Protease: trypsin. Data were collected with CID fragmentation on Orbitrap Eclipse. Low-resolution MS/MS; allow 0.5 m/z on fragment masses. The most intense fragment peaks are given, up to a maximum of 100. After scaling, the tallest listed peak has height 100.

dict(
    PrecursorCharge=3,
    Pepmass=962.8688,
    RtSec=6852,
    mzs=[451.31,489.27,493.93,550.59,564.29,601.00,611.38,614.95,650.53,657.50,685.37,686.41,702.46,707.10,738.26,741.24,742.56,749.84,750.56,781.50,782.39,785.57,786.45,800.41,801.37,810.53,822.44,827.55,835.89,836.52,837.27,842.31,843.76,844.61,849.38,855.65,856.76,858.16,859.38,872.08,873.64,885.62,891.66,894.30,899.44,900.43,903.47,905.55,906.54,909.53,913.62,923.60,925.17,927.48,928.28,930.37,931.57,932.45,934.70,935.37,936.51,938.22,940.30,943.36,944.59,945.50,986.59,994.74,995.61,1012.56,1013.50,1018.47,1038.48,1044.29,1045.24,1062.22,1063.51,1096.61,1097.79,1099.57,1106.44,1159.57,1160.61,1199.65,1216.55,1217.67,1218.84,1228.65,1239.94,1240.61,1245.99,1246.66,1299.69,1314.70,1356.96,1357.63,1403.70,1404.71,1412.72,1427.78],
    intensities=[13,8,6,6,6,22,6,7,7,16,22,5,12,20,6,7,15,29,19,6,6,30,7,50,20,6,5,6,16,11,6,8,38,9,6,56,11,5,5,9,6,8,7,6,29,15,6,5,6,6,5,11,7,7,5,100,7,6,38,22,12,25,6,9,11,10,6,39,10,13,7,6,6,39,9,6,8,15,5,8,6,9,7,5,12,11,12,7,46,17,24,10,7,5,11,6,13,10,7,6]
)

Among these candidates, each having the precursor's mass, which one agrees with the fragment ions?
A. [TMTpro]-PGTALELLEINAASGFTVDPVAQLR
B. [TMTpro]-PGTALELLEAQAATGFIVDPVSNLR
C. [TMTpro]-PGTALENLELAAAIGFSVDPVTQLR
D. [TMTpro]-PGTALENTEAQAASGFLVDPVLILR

B: [TMTpro]-PGTALELLEAQAATGFIVDPVSNLR. b and y ions that find a matching peak: 5 for A, 14 for B, 4 for C and 5 for D.

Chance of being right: 0.99
Ion assignments:
mz,ion
489.27,y4
685.37,y6
686.41,y6 isotope
749.84,b12++
782.39,y7-H2O
785.57,b13++
800.41,y7
801.37,y7 isotope
835.89,b14++
855.65,b15-H2O++
873.64,b6
885.62,y17-H2O++
899.44,y8
900.43,y8 isotope
938.22,b16++
986.59,b7
994.74,b17++
1012.56,y9
1013.50,y9 isotope
1044.29,b18++
1099.57,b8
1159.57,y10
1160.61,y10 isotope
1216.55,y11
1217.67,y11 isotope
1228.65,b9
1356.96,b24++
1427.78,b11